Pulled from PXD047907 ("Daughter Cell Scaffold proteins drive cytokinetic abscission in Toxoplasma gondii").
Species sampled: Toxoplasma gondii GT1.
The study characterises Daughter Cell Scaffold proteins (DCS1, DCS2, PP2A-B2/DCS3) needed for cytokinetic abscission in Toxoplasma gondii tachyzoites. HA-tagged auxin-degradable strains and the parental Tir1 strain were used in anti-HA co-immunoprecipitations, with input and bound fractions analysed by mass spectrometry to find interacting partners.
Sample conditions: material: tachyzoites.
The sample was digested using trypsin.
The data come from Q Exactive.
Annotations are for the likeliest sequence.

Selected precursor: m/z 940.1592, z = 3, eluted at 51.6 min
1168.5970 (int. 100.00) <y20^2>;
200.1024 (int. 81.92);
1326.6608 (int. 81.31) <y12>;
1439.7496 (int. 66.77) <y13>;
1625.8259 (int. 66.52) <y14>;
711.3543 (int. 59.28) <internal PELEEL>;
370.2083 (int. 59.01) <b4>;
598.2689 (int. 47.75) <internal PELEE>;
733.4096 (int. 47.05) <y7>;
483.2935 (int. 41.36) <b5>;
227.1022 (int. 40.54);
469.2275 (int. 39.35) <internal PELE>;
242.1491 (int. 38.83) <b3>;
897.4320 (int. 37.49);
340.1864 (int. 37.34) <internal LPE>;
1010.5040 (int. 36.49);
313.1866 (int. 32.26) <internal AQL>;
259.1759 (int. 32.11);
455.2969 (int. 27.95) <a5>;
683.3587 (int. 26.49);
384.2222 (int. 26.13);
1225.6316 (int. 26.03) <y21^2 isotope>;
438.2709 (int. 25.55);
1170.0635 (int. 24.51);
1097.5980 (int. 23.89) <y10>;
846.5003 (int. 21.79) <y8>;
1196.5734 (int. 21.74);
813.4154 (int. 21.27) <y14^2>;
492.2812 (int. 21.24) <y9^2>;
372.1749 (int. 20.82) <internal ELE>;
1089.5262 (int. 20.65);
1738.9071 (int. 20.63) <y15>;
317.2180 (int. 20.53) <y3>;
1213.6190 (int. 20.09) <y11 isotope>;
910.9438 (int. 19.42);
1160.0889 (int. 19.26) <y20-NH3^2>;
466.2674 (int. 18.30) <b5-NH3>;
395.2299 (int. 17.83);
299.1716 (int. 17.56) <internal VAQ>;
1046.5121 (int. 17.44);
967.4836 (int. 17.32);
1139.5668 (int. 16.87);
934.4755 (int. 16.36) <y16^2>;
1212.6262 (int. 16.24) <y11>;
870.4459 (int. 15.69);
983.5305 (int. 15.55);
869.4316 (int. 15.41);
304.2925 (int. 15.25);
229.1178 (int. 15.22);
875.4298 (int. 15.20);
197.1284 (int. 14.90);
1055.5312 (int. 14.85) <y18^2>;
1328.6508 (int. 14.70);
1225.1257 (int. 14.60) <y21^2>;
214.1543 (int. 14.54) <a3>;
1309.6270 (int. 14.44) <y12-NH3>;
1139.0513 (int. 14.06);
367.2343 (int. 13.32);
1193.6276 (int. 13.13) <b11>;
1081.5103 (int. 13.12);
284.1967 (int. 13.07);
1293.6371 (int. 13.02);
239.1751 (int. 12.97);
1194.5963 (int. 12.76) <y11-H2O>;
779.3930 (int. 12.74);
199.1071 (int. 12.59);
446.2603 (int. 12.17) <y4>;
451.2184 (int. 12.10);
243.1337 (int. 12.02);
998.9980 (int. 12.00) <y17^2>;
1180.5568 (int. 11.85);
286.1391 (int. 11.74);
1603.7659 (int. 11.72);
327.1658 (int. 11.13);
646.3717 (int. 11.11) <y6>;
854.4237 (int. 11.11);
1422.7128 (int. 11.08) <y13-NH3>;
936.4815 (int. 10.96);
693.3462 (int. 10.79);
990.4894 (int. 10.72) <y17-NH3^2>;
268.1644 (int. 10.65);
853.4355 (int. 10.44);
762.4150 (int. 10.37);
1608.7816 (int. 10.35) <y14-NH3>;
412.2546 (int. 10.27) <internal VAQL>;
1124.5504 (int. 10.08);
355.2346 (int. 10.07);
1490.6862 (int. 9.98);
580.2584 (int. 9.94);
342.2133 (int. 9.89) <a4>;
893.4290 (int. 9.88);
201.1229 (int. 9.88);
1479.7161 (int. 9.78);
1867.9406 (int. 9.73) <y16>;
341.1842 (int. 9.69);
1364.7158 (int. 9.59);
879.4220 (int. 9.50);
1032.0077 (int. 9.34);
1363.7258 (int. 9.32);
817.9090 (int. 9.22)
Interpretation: AVAQLPELEELWINDNHISSLEAVK
Match confidence: 0.99
Chemical formula: C126H200N32O41
Monoisotopic mass: 2817.4549 Da
Share of listed intensity explained: 56%
Cleavages seen: 18 of 24
Protein match: Leucine-rich repeat protein LRR1 (TGGT1_267550, S7VW23)
Protein's organism: Toxoplasma gondii
Neutral mass: 2817.456 Da
Residues whose order the peaks leave open: A1-A3, P6-E7, S20-L21, A23-K25